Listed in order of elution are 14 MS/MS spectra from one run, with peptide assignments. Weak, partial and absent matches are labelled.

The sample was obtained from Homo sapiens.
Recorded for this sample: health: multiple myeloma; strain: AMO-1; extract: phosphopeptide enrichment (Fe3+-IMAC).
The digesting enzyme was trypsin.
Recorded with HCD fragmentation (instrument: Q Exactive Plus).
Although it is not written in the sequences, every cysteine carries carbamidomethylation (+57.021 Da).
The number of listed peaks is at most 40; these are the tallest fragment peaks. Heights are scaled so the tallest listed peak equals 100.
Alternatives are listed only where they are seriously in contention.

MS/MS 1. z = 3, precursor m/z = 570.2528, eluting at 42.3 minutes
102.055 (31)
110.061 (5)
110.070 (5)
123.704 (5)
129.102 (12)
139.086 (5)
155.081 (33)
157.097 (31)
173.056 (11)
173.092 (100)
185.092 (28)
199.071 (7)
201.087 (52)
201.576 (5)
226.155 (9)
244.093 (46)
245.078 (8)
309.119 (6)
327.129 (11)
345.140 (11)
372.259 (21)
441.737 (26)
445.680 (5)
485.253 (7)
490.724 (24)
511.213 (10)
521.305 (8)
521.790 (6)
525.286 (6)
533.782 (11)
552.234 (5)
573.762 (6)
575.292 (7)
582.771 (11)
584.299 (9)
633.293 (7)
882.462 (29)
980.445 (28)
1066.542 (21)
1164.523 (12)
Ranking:
1) AEDGATPSPSNET[Phospho]PKK | fair
2) AEDGATPSPS[Phospho]NETPKK | speculative
Peaks accounted for, assuming the first:
102.055,imm E
129.102,y1-18
157.097,int. PS-28
173.056,int. DG
173.092,a2
185.092,int. PS
201.087,b2
226.155,int. PK
244.093,int. NE
245.078,int. ED
345.140,int. DGAT
372.259,y3
441.737,y8-98^2
485.253,y9-98^2
490.724,y8^2
533.782,y10-98^2
573.762,y10-18^2
582.771,y10^2
584.299,y11-98^2
633.293,y11^2
882.462,y8-98
980.445,y8
1066.542,y10-98
1164.523,y10

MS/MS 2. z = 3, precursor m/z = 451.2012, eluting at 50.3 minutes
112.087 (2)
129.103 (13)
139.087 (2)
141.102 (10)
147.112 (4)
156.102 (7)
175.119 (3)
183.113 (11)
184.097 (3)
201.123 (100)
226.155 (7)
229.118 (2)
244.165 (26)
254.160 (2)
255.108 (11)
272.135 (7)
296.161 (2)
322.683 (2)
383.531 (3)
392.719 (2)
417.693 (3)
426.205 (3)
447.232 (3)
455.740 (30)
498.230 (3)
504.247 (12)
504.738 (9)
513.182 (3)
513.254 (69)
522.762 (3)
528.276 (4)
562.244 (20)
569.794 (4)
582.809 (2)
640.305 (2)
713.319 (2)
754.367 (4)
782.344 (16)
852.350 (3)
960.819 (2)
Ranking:
1) DLDRPESQS[Phospho]PK | good
2) DLDRPES[Phospho]QSPK | speculative
Bonds covered: 4 of 10
Residues the ladder does not order: D1-L2, D3-R4, P5-S9
Peaks accounted for, assuming the first:
112.087,imm R-17
129.103,y1-18
147.112,y1
201.123,a2
226.155,y2-18
229.118,b2
244.165,y2
254.160,int. RP
272.135,int. DR
455.740,y8-98^2
498.230,int. DRPE
513.254,y9-98^2
528.276,y5-98
562.244,y9^2
569.794,y10-98^2
754.367,y7-98
852.350,y7

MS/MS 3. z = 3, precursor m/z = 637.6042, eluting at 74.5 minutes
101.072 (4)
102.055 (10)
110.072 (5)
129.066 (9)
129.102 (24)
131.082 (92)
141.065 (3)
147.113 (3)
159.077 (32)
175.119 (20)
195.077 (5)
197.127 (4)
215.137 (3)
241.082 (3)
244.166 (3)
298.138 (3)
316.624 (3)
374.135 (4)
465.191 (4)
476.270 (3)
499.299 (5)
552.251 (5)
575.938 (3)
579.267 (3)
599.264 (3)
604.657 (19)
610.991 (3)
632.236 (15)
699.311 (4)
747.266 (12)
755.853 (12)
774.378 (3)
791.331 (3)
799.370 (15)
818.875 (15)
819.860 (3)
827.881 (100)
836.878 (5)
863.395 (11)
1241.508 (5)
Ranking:
1) SAGSLRPSQS[Phospho]LDCCHR | good
2) SAGSLRPS[Phospho]QSLDCCHR | speculative
Bonds covered: 4 of 15
Residues the ladder does not order: S1-A2, G3-L11, C13-H15
Peaks accounted for, assuming the first:
101.072,imm Q
110.072,imm H
129.066,int. AG
131.082,a2
141.065,b2-18
159.077,b2
175.119,y1
316.624,y4^2
374.135,y5^2
465.191,y7-98^2
632.236,y4
699.311,y11-98^2
747.266,y5
755.853,y12-98^2
799.370,y13-98^2
819.860,b15-98^2
827.881,y14-98^2
863.395,y15-98^2
1241.508,y10-98

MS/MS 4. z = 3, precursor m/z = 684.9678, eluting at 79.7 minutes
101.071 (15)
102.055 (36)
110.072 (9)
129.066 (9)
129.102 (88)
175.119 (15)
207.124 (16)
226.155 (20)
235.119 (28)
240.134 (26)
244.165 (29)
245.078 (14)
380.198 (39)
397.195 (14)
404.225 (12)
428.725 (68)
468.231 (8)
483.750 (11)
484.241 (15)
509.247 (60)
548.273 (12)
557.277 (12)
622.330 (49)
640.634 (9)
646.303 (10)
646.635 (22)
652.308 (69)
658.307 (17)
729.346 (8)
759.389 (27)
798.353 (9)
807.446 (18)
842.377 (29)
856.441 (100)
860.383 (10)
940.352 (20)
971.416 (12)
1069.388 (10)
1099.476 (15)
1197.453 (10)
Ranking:
1) GRNS[Phospho]ATSADEQPHIGNYR | fair
2) GRNSATS[Phospho]ADEQPHIGNYR | speculative
3) GRNSAT[Phospho]SADEQPHIGNYR | speculative
Peaks accounted for, assuming the first:
101.071,imm Q
102.055,imm E
110.072,imm H
175.119,y1
207.124,int. PH-28
235.119,int. PH
245.078,int. DE
380.198,y6^2
397.195,b4-98
428.725,y7^2
468.231,b5-98
484.241,y8-17^2
509.247,y4
548.273,y9-18^2
557.277,y9^2
622.330,y5
652.308,precursor-98^3
759.389,y6
842.377,b9-98
856.441,y7
940.352,b9
971.416,b10-98
1069.388,b10
1099.476,b11-98
1197.453,b11

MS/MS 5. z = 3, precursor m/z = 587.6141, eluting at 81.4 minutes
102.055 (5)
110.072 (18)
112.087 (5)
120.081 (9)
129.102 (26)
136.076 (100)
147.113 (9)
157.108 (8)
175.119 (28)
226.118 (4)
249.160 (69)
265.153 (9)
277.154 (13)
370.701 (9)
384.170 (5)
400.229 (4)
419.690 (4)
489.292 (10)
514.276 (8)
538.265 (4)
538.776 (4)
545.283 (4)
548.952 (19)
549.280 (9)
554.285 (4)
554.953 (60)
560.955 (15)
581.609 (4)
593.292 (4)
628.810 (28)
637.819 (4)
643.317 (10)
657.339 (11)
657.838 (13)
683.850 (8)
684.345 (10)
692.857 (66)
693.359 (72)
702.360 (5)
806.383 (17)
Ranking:
1) RRFS[Phospho]GTAVYENPQR | good
2) RRFSGT[Phospho]AVYENPQR | speculative
Bonds covered: 6 of 13
Residues the ladder does not order: F3-V8, P12-Q13
Peaks accounted for, assuming the first:
102.055,imm E
112.087,imm R-17
120.081,imm F
136.076,imm Y
157.108,b2^2
175.119,y1
265.153,b4-98^2
384.170,b6-18^2
400.229,y3
419.690,b7-18^2
514.276,y4
554.953,precursor-98^3
581.609,precursor-18^3
643.317,y5
806.383,y6

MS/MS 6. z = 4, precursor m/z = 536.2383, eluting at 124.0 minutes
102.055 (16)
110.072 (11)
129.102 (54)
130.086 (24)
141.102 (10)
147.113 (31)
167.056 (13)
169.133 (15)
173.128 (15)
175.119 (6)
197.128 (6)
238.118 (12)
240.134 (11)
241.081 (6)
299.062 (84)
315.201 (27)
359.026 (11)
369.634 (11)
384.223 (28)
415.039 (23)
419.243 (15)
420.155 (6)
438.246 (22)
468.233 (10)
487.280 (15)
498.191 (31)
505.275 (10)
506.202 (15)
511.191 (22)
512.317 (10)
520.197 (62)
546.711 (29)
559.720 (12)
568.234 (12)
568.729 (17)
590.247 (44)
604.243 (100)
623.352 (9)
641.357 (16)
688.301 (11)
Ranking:
1) SETAPAETAT[Phospho]PAPVEKS[Phospho]PAK | speculative
2) S[Phospho]ETAPAETATPAPVEKS[Phospho]PAK | speculative
3) SET[Phospho]APAETATPAPVEKS[Phospho]PAK | speculative
4) SETAPAET[Phospho]ATPAPVEKS[Phospho]PAK | speculative
Peaks accounted for, assuming the first:
102.055,imm E
129.102,y1-18
130.086,y1-17
147.113,y1
315.201,y3
384.223,y4-98
419.243,y8-98^2
468.233,y8^2
512.317,y5-98
641.357,y6-98

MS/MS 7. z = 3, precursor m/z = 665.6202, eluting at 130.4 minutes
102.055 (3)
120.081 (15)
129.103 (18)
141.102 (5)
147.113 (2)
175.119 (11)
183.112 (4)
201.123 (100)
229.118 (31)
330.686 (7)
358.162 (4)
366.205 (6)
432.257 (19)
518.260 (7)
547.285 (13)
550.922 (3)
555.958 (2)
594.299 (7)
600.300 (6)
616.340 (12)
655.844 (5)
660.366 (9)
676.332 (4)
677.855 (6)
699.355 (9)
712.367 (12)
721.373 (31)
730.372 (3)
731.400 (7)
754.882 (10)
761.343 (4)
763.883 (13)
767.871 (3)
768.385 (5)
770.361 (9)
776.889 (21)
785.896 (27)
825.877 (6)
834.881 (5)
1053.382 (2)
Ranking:
1) DLESTS[Phospho]RDS[Phospho]LALDKER | tentative
2) DLES[Phospho]TSRDS[Phospho]LALDKER | speculative
3) DLES[Phospho]TS[Phospho]RDSLALDKER | speculative
4) DLEST[Phospho]S[Phospho]RDSLALDKER | speculative
Peaks accounted for, assuming the first:
102.055,imm E
175.119,y1
201.123,a2
229.118,b2
330.686,y5^2
358.162,b3
366.205,y6^2
432.257,y3
547.285,y4
660.366,y5
731.400,y6
770.361,y13-98^2
834.881,y14-98^2
1053.382,b9-98

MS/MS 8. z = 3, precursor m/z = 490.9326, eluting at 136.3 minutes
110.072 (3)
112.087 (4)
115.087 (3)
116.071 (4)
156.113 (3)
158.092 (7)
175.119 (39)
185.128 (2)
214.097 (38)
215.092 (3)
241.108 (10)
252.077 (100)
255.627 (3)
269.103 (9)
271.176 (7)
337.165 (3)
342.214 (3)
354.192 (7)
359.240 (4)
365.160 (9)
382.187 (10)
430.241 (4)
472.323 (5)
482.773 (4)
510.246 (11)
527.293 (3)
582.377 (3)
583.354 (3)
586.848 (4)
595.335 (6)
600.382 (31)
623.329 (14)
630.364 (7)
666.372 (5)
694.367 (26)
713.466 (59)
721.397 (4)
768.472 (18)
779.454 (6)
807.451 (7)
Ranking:
1) LSLLRS[Phospho]PPPPSAR | fair
2) LS[Phospho]LLRSPPPPSAR | speculative
Peaks accounted for, assuming the first:
112.087,imm R-17
158.092,y1-17
175.119,y1
430.241,y4
527.293,y5
586.848,y11-98^2
630.364,y12-98^2
721.397,y7

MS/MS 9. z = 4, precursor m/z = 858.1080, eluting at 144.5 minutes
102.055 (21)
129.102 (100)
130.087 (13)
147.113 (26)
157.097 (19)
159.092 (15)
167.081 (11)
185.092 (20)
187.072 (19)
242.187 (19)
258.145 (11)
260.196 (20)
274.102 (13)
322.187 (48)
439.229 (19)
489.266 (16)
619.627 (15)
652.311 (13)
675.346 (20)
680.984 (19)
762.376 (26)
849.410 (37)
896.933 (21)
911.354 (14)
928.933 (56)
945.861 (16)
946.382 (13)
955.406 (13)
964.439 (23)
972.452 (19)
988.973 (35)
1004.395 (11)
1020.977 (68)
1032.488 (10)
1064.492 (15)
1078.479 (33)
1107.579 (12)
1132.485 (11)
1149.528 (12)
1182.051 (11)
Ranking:
1) KES[Phospho]ETQCQTENKYDSVSGEANDSSWNDIK | tentative
2) KESET[Phospho]QCQTENKYDSVSGEANDSSWNDIK | speculative
3) KESETQCQT[Phospho]ENKYDSVSGEANDSSWNDIK | speculative
Peaks accounted for, assuming the first:
102.055,imm E
129.102,y1-18
130.087,y1-17
147.113,y1
159.092,imm W
242.187,y2-18
258.145,b2
260.196,y2
274.102,int. SGE
489.266,y4
675.346,y5
762.376,y6
849.410,y7
911.354,b14^2
945.861,b15-18^2
955.406,b16-98^2
964.439,y8
1004.395,b16^2
1078.479,y9
1132.485,y10-17

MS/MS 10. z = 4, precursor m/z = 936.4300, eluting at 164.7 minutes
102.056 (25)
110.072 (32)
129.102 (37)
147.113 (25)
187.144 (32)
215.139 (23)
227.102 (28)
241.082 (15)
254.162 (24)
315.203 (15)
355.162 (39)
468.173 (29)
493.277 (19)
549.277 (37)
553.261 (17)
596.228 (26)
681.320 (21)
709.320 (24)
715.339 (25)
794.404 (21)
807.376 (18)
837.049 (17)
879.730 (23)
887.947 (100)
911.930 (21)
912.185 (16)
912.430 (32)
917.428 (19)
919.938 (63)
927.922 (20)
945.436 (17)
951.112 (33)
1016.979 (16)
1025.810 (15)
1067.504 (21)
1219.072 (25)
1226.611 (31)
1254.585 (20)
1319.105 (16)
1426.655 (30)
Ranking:
1) LSS[Phospho]GPEQITLEASSTEGHPGAPSPQHTDQTEAFQK | tentative
2) LS[Phospho]SGPEQITLEASSTEGHPGAPSPQHTDQTEAFQK | tentative
Peaks accounted for, assuming the first:
102.056,imm E
110.072,imm H
129.102,y1-18
147.113,y1
187.144,int. IT-28
215.139,int. IT
227.102,int. PE
355.162,int. PEQ
493.277,y4
553.261,b6-98
681.320,b7-98
715.339,y12^2
794.404,b8-98
807.376,y14^2
879.730,y25^3
911.930,precursor-98^4
912.185,precursor-98^4 isotope
912.430,precursor-98^4 2nd isotope
917.428,y26^3
919.938,y17^2
951.112,y27^3
1016.979,y19^2
1067.504,y9
1254.585,y24^2
1319.105,y25^2

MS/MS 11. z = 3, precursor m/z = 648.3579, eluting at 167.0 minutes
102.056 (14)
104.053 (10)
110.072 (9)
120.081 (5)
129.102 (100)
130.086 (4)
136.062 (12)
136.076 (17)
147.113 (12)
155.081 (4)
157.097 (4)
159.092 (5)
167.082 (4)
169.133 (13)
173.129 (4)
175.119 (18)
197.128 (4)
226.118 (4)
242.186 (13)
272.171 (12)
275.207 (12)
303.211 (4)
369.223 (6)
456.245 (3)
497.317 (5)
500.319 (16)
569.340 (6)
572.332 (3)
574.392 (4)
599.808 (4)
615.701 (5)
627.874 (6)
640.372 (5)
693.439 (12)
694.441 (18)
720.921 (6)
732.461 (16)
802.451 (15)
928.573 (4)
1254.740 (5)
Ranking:
1) IKYSVGSLS[Phospho]PVSASVLKK | fair
2) IKYSVGS[Phospho]LSPVSASVLKK | speculative
Peaks accounted for, assuming the first:
129.102,y1-18
130.086,y1-17
136.076,imm Y
147.113,y1
242.186,b2
275.207,y2
574.392,y5
615.701,precursor-98^3
627.874,y13-98^2
720.921,y15-98^2
732.461,y7
802.451,y16-98^2
928.573,y9
1254.740,y13-98

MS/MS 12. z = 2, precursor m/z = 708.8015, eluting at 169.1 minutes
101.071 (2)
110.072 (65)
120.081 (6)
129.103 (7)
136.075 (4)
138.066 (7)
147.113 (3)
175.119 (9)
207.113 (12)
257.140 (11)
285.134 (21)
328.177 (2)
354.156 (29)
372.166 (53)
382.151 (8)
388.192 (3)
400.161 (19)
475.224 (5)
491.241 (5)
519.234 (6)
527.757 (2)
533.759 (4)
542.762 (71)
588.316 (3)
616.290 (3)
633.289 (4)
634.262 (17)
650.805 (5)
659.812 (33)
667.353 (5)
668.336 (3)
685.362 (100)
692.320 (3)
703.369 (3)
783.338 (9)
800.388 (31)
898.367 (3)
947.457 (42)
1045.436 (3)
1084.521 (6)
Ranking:
1) SFHFDPLSS[Phospho]GSR | tentative
2) SFHFDPLSSGS[Phospho]R | tentative
3) SFHFDPLS[Phospho]SGSR | speculative
Peaks accounted for, assuming the first:
110.072,imm H
120.081,imm F
175.119,y1
207.113,a2
257.140,int. FH-28
285.134,int. FH
354.156,b3-18
372.166,b3
388.192,y4-98
400.161,int. HFD
475.224,y5-98
491.241,a4
519.234,b4
542.762,y10-98^2
616.290,y11-98^2
634.262,b5
659.812,precursor-98^2
685.362,y7-98
783.338,y7
800.388,y8-98
898.367,y8
947.457,y9-98
1045.436,y9
1084.521,y10-98

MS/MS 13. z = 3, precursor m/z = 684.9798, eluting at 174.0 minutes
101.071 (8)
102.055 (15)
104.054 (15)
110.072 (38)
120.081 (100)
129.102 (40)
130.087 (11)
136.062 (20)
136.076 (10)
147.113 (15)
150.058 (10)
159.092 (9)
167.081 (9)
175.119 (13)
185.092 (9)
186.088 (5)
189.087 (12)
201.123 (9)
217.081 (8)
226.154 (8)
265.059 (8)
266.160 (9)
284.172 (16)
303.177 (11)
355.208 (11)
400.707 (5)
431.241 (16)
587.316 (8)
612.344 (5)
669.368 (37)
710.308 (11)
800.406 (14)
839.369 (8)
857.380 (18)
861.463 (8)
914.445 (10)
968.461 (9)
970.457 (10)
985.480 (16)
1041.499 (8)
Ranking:
1) S[Phospho]PTGPSNSFLANMGGTVAHK | fair
2) SPTGPSNS[Phospho]FLANMGGTVAHK | speculative
3) SPTGPS[Phospho]NSFLANMGGTVAHK | speculative
4) SPT[Phospho]GPSNSFLANMGGTVAHK | speculative
Peaks accounted for, assuming the first:
104.054,imm M
110.072,imm H
120.081,imm F
129.102,y1-18
130.087,y1-17
147.113,y1
167.081,b2-98
185.092,int. PS
186.088,int. AN
201.123,int. TV
265.059,b2
266.160,y2-18
284.172,y2
355.208,y3
400.707,y8^2
612.344,y6
669.368,y7
710.308,b8-98
800.406,y8
857.380,b9-98
914.445,y9
968.461,y10-17
970.457,b10-98
985.480,y10
1041.499,b11-98

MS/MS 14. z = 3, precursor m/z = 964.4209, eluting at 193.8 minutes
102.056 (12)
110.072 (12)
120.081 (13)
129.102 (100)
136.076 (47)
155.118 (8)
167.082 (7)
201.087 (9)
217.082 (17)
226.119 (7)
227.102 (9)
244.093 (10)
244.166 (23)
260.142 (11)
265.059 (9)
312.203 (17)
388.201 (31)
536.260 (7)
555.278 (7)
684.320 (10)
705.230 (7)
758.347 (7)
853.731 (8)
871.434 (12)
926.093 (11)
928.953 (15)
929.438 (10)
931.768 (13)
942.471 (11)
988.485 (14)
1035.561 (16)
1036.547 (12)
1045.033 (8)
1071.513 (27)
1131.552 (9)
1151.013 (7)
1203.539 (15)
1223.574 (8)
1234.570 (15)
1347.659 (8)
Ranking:
1) KMGAPESGLAEYLFDKHTLGDS[Phospho]DNES | fair
2) KMGAPESGLAEYLFDKHTLGDSDNES[Phospho] | speculative
Peaks accounted for, assuming the first:
102.056,imm E
110.072,imm H
120.081,imm F
136.076,imm Y
201.087,int. AE
217.082,y2-18
226.119,int. GAP
227.102,int. PE
244.093,int. NE
260.142,b2
388.201,b4
536.260,b11^2
555.278,int. PESGLA
705.230,y7-98
758.347,b8
871.434,b9
928.953,b17-18^2
929.438,b17-17^2
931.768,precursor-98^3
942.471,b10
988.485,b18^2
1045.033,b19^2
1071.513,b11
1203.539,y22-98^2
1234.570,b12
1347.659,b13